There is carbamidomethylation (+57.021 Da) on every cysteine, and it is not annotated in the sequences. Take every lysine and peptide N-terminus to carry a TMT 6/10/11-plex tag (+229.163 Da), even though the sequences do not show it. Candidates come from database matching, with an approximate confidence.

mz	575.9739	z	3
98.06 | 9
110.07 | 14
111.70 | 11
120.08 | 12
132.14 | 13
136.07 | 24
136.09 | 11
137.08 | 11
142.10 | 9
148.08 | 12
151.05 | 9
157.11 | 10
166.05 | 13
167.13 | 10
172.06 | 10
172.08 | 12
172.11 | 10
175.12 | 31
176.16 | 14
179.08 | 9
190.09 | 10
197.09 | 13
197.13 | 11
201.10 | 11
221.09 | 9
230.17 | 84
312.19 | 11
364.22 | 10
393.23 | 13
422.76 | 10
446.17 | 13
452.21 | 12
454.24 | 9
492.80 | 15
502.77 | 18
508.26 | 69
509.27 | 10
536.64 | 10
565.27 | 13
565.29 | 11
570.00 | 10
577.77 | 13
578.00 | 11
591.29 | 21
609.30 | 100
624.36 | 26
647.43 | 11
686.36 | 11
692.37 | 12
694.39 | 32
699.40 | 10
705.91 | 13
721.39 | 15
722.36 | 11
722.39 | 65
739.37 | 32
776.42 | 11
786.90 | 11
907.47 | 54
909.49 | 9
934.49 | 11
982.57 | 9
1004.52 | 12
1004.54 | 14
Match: YDTLPPADAHLQR, 99%
Calculated mass: 1724.9049 Da
Precursor mass error: -2.9 ppm
Bonds covered: 8 of 12
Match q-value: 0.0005
Observed mass: 1724.900 Da
Residues whose order the peaks leave open: P6-A7, A9-Q12
Peaks accounted for: 609.30 b3, 230.17 intact tag, 508.26 b2, 722.39 b4, 907.47 y8, 694.39 a4, 739.37 y6, 175.12 y1, 624.36 y5, 136.07 immonium Y, 591.29 b3-18, 502.77 y9^2+, 110.07 immonium H, 393.23 b1, 452.21 int PPADA, 1004.52 y9, 722.36 y6-17, 312.19 int TLP, 157.11 y1-18, 454.24 y8^2+

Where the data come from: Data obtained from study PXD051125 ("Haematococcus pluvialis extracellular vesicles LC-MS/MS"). The peptides come from proteins digested with trypsin.